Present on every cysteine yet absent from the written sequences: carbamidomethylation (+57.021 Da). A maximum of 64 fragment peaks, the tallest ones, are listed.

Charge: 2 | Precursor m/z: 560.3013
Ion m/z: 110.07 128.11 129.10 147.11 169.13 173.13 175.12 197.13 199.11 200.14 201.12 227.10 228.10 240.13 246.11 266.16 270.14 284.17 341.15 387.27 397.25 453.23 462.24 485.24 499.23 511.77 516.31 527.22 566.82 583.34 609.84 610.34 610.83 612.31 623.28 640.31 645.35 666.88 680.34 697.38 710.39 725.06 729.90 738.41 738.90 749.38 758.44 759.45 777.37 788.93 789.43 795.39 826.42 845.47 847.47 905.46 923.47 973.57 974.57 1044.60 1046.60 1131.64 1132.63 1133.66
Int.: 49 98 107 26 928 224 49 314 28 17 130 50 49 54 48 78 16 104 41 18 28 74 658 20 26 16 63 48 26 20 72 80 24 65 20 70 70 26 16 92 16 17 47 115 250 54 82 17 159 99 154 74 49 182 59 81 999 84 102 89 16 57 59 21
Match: PVPENWLHK, 0.99
Modifications: none
Theoretical neutral mass: 1118.5873 Da
Explained intensity: 59%
Organism: Homo sapiens
Measured neutral mass: 1118.588 Da
Order not fixed by the main ion series: none
Annotation:
- 110.07: imm(H)
- 129.10: y1-H2O
- 147.11: y1
- 169.13: a2
- 197.13: b2
- 199.11: int(PE-CO)
- 227.10: int(PE)
- 266.16: y2-H2O
- 284.17: y2
- 341.15: int(PEN)
- 397.25: y3
- 453.23: y7-H2O++
- 462.24: y7++
- 511.77: y8++
- 527.22: int(PENW)
- 583.34: y4
- 640.31: int(PENWL)
- 697.38: y5
- 777.37: int(PENWLH)
- 826.42: y6
- 905.46: y7-H2O
- 923.47: y7

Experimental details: The sample analysed here came from Homo sapiens. Ion dissociation was performed by HCD.